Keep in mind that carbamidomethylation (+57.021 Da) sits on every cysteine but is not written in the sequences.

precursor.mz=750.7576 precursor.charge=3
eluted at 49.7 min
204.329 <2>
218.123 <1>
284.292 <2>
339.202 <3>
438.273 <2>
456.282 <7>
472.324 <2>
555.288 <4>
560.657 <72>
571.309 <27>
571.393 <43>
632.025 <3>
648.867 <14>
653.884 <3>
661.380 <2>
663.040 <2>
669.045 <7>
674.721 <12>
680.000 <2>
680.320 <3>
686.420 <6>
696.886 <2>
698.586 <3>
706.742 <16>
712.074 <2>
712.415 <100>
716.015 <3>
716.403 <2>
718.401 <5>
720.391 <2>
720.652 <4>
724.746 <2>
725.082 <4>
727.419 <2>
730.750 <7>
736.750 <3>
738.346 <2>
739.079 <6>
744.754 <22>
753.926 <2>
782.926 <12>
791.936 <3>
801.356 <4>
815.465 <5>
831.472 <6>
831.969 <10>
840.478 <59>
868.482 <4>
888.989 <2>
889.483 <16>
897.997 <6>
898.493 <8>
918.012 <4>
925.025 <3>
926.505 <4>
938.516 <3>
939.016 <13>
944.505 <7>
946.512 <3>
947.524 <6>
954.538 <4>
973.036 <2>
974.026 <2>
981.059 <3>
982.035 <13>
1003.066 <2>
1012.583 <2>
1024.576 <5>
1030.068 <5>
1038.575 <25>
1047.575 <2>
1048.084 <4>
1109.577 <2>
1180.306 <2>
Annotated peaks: 339.202 [b3-H2O], 438.273 [b4-H2O], 456.282 [b4], 472.324 [y4], 571.309 [b5], 571.393 [y5], 632.025 [y17^3+], 648.867 [y11^2+], 653.884 [b12^2+], 674.721 [y18^3+], 686.420 [y6], 712.415 [y19^3+], 718.401 [b13^2+], 744.754 [parent-H2O^3+], 782.926 [b14^2+], 815.465 [y7], 831.472 [y15-H2O^2+], 831.969 [y15-NH3^2+], 840.478 [y15^2+], 888.989 [y16-H2O^2+], 889.483 [y16-NH3^2+], 897.997 [y16^2+], 898.493 [y16^2+ M+1], 938.516 [y17-H2O^2+], 939.016 [y17-NH3^2+], 944.505 [y8], 946.512 [b17^2+], 947.524 [y17^2+], 954.538 [b9], 973.036 [b18-H2O^2+], 982.035 [b18^2+], 1003.066 [y18-NH3^2+], 1030.068 [b19-NH3^2+], 1038.575 [b19^2+]
Putative peptide: DLKVDGGLRPVREEDVIAIR (very high)
Mods: none
Molecular formula: C97H168N30O31
Explained intensity: 69%
Observed mass: 2249.251 Da
Stretches of unproven order: G6-R9, P10-R12

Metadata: The material is from Salmonella enterica subsp. enterica serovar Typhimurium str. LT2. Sample conditions: strain: LT2; treatment: DSSO cross-linker. Protein cleavage by trypsin. Data were collected with CID fragmentation on Orbitrap Fusion Lumos.